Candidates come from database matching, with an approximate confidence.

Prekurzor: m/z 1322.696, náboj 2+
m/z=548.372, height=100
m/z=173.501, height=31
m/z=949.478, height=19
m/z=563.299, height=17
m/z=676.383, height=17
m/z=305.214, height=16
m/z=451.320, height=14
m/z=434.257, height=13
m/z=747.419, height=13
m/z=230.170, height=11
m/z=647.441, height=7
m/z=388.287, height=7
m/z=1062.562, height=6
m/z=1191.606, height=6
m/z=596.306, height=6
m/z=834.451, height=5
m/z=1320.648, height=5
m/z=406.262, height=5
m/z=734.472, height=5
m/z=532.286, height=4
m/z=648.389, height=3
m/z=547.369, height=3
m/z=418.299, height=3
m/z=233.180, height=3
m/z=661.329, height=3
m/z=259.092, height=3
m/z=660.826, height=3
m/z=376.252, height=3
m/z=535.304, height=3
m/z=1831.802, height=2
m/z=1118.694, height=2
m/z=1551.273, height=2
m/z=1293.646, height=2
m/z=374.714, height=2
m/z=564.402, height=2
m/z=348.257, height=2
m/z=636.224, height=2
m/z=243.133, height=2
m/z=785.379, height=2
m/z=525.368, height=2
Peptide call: [+304.2071]-EELASDLEEMATSSISVPK[+304.2071]
Reliability: 0.99
Chemical formula: C101[13C]14H192N22[15N]4O41S
Intensity explained: 72%
Cleavages seen: 13 of 18
Order taken from the database: M10-I15
Marked peaks:
548.372,y2
949.478,b6
563.299,b2
676.383,b3
305.214,tag ion
451.320,y1
434.257,b1
747.419,b4
647.441,y3
1062.562,b7
1191.606,b8
834.451,b5
1320.648,b9
406.262,a1
734.472,y4
648.389,a3
259.092,int(EE)
535.304,a2
243.133,int(EL)

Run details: Source species: Rattus norvegicus. Sample details: material: whole brain. The proteins had been digested by trypsin. The measurements used Orbitrap Fusion as the mass spectrometer and HCD for fragmentation.